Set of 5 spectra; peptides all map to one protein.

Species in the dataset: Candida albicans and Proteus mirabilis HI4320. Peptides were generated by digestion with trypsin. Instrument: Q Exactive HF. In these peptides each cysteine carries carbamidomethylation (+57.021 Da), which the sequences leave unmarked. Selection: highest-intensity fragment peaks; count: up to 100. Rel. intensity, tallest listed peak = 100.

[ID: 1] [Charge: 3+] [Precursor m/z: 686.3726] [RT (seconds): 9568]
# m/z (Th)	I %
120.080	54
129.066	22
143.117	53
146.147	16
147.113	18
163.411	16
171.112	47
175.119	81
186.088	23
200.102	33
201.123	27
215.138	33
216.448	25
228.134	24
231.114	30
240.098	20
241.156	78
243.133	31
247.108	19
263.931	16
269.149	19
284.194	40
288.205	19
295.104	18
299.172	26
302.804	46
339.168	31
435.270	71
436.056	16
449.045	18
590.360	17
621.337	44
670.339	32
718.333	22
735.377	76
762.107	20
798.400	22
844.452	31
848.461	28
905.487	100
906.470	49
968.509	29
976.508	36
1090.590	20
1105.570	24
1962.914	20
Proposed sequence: LEEQVAQLGLAGLNADFLR (99%)
Labelled peaks:
y8: 905.487
y1: 175.119
y6: 735.377
y3: 435.270
imm F: 120.080
int VA-CO: 143.117
int VA: 171.112
y5: 621.337
int AQ: 200.102
a2: 215.138
b6: 670.339
b2: 243.133
b9: 968.509
y7: 848.461
int QVA: 299.172
int QV: 228.134
int NA: 186.088
int AG: 129.066
b7: 798.400
y2: 288.205

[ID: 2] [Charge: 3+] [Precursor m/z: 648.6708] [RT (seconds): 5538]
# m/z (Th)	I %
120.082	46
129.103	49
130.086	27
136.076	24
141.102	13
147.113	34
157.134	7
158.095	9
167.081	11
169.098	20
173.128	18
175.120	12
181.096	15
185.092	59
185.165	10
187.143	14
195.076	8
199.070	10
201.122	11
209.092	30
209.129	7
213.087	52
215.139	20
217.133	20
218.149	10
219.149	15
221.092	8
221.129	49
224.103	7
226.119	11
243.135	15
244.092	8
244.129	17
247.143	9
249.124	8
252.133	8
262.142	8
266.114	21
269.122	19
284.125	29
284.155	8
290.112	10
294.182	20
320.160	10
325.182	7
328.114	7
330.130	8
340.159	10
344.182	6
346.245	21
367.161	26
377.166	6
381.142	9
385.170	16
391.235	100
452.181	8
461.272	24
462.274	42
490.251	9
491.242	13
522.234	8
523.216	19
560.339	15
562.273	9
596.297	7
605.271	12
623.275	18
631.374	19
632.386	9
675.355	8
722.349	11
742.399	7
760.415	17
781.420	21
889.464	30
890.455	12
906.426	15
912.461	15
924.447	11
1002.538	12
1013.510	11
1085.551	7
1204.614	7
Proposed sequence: QPENATVTTLEEAVDKAK (99%)
Labelled peaks:
y1-H2O: 129.103
y1: 147.113
y8: 889.464
b2-NH3: 209.092
y1-NH3: 130.086
y4: 461.272
y3: 346.245
y6: 631.374
b5-NH3: 523.216
b6-H2O: 623.275
y7: 760.415
y5: 560.339
y9: 1002.538
b17-H2O(2+): 890.455
y2-NH3: 201.122
b2: 226.119
b7-H2O: 722.349
b9-H2O: 924.447
y2: 218.149
b5-H2O: 522.234
b4-NH3: 452.181
int EEA: 330.130
y7-H2O: 742.399
int TLE: 344.182
Likely interfering peptide: DPATMGYVAPFK/2 at m/z 648.82, with b2 213.087, b3 284.125, y2 294.182, b4 385.170, y3 391.235, y4 462.274, y7 781.420, y8 912.461, y9 1013.510

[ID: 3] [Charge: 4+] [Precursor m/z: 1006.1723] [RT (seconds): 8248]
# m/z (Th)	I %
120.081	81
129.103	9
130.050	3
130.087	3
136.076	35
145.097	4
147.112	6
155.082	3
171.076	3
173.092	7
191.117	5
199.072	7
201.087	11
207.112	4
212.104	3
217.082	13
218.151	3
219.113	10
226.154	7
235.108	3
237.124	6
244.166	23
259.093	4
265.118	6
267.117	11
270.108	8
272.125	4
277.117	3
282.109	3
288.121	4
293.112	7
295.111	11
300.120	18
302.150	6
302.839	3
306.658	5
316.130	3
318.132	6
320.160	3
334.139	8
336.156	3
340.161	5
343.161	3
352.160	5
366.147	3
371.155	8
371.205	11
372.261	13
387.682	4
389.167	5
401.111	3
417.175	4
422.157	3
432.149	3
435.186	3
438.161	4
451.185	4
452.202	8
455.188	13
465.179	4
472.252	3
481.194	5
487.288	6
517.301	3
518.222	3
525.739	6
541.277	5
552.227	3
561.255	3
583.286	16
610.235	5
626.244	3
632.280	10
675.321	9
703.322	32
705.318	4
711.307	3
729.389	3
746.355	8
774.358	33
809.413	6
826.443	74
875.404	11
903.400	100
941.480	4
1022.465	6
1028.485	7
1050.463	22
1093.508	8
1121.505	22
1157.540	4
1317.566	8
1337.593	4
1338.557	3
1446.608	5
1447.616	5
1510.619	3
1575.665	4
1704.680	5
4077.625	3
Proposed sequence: RVDTCAAEFATDTAYMYSTYEEECESDPNQDKPK (99%)
Labelled peaks:
b8: 903.400
imm F: 120.081
y7: 826.443
imm Y: 136.076
b7: 774.358
b6: 703.322
y2: 244.166
b10: 1121.505
b9: 1050.463
int SDP: 300.120
int PNQDK: 583.286
y3: 372.261
int DPNQ: 455.188
int DT: 217.082
b3: 371.205
a8: 875.404
int YM-CO: 267.117
int AE: 201.087
int YM: 295.111
b5: 632.280
int FA: 219.113
a6: 675.321
y1-H2O: 129.103
int ATD-H2O: 270.108
a10: 1093.508
b8(2+): 452.202
y11: 1317.566
int DT-H2O: 199.072
y9: 1028.485
int AT: 173.092
y2-H2O: 226.154
int YE: 293.112
y4: 487.288
int TY: 265.118
y1: 147.112
int TY-CO: 237.124
y7-NH3: 809.413
int TDT: 318.132
b9(2+): 525.739
int FAT-H2O: 302.150
b6(2+): 352.160
y12 iso1: 1447.616
y14: 1704.680
int ATDT: 389.167
y12: 1446.608
int FA-CO: 191.117
int PNQ: 340.161
int STYE: 481.194
b7(2+): 387.682
int ATD: 288.121
y10: 1157.540
b12: 1337.593
y13: 1575.665
int AY-CO: 207.112
int EE: 259.093
y8: 941.480
int DTAY: 451.185
int AT-CO: 145.097
int AAE: 272.125
int PN: 212.104
int AYM: 366.147
b10(2+): 561.255
int YEE: 422.157
int AT-H2O: 155.082
b4: 472.252
int FATD: 435.186
int SDP-H2O: 282.109
int EF: 277.117
int TAY: 336.156
int AY: 235.108
y6: 729.389
b13-NH3(2+): 711.307
y1-NH3: 130.087
int FAT: 320.160
b6-H2O(2+): 343.161

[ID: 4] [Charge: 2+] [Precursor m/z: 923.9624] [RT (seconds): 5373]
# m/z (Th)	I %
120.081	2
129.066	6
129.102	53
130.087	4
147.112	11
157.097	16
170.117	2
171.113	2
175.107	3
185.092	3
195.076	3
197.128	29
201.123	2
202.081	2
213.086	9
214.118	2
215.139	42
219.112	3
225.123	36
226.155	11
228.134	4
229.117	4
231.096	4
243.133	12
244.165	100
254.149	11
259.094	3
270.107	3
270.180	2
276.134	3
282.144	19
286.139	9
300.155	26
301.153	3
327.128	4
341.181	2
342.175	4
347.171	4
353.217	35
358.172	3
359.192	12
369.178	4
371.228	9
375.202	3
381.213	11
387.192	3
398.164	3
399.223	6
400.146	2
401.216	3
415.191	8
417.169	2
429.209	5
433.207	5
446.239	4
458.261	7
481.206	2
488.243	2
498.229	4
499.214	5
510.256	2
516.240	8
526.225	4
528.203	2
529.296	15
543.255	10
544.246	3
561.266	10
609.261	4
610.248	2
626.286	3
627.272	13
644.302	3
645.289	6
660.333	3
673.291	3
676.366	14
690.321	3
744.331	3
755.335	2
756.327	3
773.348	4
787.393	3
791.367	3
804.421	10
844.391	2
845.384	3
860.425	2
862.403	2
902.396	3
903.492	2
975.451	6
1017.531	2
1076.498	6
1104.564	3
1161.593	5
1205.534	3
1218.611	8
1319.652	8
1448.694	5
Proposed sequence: EIGVETGGSNVQFAVDPK (99%)
Labelled peaks:
y2: 244.165
y1-H2O: 129.102
a2: 215.139
b2-H2O: 225.123
b3: 300.155
b3-H2O: 282.144
int GV: 157.097
y5: 529.296
y6: 676.366
y3: 359.192
b2: 243.133
y1: 147.112
b4-H2O: 381.213
y2-H2O: 226.155
y7: 804.421
a4: 371.228
int GVE: 286.139
int DP: 213.086
y12: 1218.611
y13: 1319.652
y4: 458.261
b4: 399.223
int SNVQ: 429.209
int FAVD: 433.207
y14: 1448.694
y11: 1161.593
int QFA: 347.171
int VQFA: 446.239
int VE: 229.117
int ET: 231.096
y1-NH3: 130.087
int NVQ: 342.175
int VQ: 228.134
int QF: 276.134
y13(2+): 660.333
int FA: 219.112
int GSNV: 358.172
int DP-CO: 185.092
y7-NH3: 787.393
y10: 1104.564
int VQF: 375.202
y8: 903.492
int IGV: 270.180
b5-H2O: 510.256
y9: 1017.531
int SN: 202.081
imm F: 120.081
int NV: 214.118
y3-H2O: 341.181
int IG: 171.113
int VE-CO: 201.123

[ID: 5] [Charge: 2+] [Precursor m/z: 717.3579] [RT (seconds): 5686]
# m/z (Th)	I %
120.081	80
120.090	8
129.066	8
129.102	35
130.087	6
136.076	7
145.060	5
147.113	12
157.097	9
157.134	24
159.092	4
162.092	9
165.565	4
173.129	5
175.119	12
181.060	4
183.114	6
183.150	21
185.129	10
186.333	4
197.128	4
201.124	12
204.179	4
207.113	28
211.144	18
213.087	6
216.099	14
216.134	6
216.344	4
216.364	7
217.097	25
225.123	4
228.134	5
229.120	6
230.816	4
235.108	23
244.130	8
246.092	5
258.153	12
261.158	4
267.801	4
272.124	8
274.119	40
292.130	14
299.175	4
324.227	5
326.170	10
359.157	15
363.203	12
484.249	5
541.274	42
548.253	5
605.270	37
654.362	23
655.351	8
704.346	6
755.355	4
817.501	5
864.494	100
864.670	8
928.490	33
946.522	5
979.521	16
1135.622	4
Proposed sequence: FSGVDPILGPEM(ox)R (99%)
Labelled peaks:
y8-CH4SO: 864.494
imm F: 120.081
y5-CH4SO: 541.274
b3-H2O: 274.119
y5: 605.270
y8: 928.490
a2: 207.113
b2-H2O: 217.097
b2: 235.108
y6-CH4SO: 654.362
y9-CH4SO: 979.521
int SGVD: 359.157
b3: 292.130
y1: 175.119
int DPI: 326.170
int SGV: 244.130
int GVD: 272.124
y4: 548.253
y4-CH4SO: 484.249
int PIL: 324.227

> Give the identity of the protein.
Carbamoyl phosphate synthase large chain (carB, B4F2U1, Proteus mirabilis).

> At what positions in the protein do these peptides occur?
EIGVETGGSNVQFAVDPK (274-291), LEEQVAQLGLAGLNADFLR (472-490), RVDTCAAEFATDTAYMYSTYEEECESDPNQDKPK (528-561), QPENATVTTLEEAVDKAK (689-706), FSGVDPILGPEMR (900-912).

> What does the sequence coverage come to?
Coverage = 102/1075 residues = 9%.